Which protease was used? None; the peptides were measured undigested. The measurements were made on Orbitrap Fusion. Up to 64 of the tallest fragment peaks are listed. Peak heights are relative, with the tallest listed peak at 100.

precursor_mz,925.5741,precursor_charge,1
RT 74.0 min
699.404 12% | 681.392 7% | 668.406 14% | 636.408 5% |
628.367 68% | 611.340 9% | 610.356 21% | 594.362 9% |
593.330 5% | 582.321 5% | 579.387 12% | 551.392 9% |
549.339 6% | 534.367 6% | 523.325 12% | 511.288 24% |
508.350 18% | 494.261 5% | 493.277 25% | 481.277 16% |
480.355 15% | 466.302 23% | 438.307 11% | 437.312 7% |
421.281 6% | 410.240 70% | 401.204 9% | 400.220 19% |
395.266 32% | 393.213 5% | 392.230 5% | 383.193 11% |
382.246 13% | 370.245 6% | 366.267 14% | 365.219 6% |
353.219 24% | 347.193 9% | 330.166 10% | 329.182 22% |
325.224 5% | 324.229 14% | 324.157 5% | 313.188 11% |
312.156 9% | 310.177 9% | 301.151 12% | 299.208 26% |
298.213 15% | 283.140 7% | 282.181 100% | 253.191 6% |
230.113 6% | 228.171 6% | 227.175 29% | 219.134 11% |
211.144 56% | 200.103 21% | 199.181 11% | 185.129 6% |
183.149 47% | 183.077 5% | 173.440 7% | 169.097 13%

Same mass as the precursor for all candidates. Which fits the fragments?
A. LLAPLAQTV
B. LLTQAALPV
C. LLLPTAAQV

Candidate A. Matches (b and y ions) = 9 for A, 2 for B and 3 for C.

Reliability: 0.99
Peak labels: y2+ at 219.13, y3+ at 347.19, y6+ at 628.37, y7+ at 699.40, b2+ at 227.18, b3+ at 298.21, b4+ at 395.27, b5+ at 508.35, b6+ at 579.39, y3-H2O+ at 329.18, y4-H2O+ at 400.22, y4-NH3+ at 401.20, y6-H2O+ at 610.36, y6-NH3+ at 611.34, y7-H2O+ at 681.39, a2+ at 199.18, a5+ at 480.36, a6+ at 551.39, LAP internal at 282.18, AQT-H2O internal at 283.14, AQT internal at 301.15, LAQ internal at 313.19, APLA internal at 353.22, PLAQ internal at 410.24, PLAQT internal at 511.29